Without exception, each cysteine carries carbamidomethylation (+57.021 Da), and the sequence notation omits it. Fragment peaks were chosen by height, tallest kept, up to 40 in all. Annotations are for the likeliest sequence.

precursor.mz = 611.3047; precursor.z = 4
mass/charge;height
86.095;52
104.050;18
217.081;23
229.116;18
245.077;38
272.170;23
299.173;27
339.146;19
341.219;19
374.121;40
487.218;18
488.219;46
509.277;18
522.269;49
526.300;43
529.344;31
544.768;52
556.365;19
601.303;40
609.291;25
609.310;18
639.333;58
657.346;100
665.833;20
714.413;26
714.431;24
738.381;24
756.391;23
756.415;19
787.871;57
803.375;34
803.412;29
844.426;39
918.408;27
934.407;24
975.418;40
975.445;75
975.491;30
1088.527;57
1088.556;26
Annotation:
y2 +PR 272.170
y4 +YS 522.269
y5 +S 609.291
y7 +GH 803.375
y8 +D 918.408
y9 +G 975.418
y9++ 488.219
y10 +L 1088.527
y10++ 544.768
y11++ +L 601.303
y12++ +E 665.833
y14++ +DE 787.871
b5 509.277
internal-LGQ 299.173
internal-DEE 374.121
immonium L/I 86.095
Suggested sequence: (pyro)-QVLGQM(ox)VIDEELLGDGHSYSPR
ID confidence: 99%
Other candidates: none close
PTMs: cyclisation to pyroglutamate on the N-terminus and oxidation on M6
Elemental formula: C105H164N28O37S
Precursor error: +14.9 ppm
Explained intensity: 44%
Bonds covered: 11 of 21
From protein: Proteasome subunit beta type-4 (PSMB4, P28070)
Residues: 110-131
Organism: Homo sapiens
Residues whose order the peaks leave open: Q1-Q5, M6-I8, D9-E10, G16-H17, Y19-S20, P21-R22

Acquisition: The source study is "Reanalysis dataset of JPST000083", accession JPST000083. The sample was sourced from Homo sapiens. Deep proteome profiling of a human induced pluripotent stem cell line by single-shot LC-MS/MS on a two-meter monolithic silica C18 capillary column without prefractionation. there are no experimental groups. Sample details: strain: 414C2 induced pluripotent stem cell line; material: cells. The proteins were cleaved with trypsin. Spectrometer: TripleTOF 5600.